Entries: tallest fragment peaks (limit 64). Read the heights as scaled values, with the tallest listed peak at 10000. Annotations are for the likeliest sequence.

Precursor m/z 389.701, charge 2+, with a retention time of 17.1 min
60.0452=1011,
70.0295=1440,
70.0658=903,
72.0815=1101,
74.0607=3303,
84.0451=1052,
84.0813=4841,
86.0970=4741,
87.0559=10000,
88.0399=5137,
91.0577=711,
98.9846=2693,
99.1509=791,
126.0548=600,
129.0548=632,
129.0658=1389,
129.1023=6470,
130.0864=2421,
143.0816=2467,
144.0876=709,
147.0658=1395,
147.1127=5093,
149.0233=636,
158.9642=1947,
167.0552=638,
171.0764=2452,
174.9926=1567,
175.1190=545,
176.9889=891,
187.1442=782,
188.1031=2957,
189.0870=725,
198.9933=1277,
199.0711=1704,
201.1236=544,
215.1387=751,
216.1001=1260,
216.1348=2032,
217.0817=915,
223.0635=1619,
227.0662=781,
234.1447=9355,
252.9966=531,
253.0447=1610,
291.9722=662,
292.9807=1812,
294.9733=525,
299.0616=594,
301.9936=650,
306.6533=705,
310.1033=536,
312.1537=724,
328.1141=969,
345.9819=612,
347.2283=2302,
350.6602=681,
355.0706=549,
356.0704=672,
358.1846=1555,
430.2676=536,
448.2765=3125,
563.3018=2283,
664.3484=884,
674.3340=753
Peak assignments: [(87.0559, "a1"), (234.1447, "y2"), (129.1023, "y1-H2O"), (88.0399, "imm D"), (147.1127, "y1"), (84.0813, "imm K-NH3"), (86.0970, "imm L/I"), (74.0607, "imm T"), (448.2765, "y4"), (188.1031, "a2"), (130.0864, "y1-NH3"), (347.2283, "y3"), (563.3018, "y5"), (216.1348, "y2-H2O"), (199.0711, "b2-NH3"), (216.1001, "b2"), (60.0452, "imm S"), (217.0817, "internal TD"), (664.3484, "y6"), (187.1442, "internal TL-CO"), (215.1387, "internal TL"), (189.0870, "internal TD-CO"), (201.1236, "internal LS"), (430.2676, "y4-H2O")]
Likeliest peptide: NTDTLSK
Confidence: 99%
Modified residues: none | Molecular formula: C31H55N9O14 | Monoisotopic mass: 777.3868 Da | Cleavages seen: 6 of 6 | Measured neutral mass: 777.387 Da | Residues the ladder does not order: none

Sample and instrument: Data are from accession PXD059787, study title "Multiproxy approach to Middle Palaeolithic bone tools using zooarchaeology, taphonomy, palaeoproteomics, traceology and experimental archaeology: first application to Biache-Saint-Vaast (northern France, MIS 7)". Cleaved with trypsin. Acquired with HCD fragmentation.